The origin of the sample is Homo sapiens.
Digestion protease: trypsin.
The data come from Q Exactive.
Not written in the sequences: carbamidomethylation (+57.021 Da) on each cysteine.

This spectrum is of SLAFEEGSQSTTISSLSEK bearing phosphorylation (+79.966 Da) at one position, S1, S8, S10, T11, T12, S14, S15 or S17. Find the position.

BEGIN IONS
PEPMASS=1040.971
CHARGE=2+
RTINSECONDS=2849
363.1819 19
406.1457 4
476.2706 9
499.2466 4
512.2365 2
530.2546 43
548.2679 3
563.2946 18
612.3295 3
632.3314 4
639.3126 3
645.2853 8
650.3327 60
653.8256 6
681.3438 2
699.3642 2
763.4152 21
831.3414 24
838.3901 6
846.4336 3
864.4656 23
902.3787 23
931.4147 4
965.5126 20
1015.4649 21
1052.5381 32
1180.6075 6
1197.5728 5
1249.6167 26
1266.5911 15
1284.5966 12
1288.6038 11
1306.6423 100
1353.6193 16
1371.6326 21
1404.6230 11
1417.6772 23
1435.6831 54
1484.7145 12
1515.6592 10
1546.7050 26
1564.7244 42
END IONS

SLAFEEGS[Phospho]QSTTISSLSEK, with S8 as the site. On the basis of y10+ at 1052.5381 and y11+ at 1180.6075, the site that fits is S8, not S10. y9+ at 965.5126, y10+ at 1052.5381 and y11+ at 1180.6075 will fit S8 but will not fit T11. A modification at S8 accounts for y8+ at 864.4656, y9+ at 965.5126 and y10+ at 1052.5381, whereas one at T12 does not.

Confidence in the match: 99%
Ion assignments: y13-H3PO4+ at 1306.64 | y6+ at 650.33 | y14-H3PO4+ at 1435.68 | b5-H2O+ at 530.25 | y15-H3PO4+ at 1564.72 | y10+ at 1052.54 | y12-H3PO4+ at 1249.62 | y8+ at 864.47 | y7+ at 763.42 | y9+ at 965.51 | y3+ at 363.18 | y5+ at 563.29 | y13+ at 1404.62 | y14-H2O+ at 1515.66 | y4+ at 476.27 | y13-H3PO4++ at 653.83 | y11+ at 1180.61 | b9-H3PO4+ at 931.41 | y6-H2O+ at 632.33 | b5+ at 548.27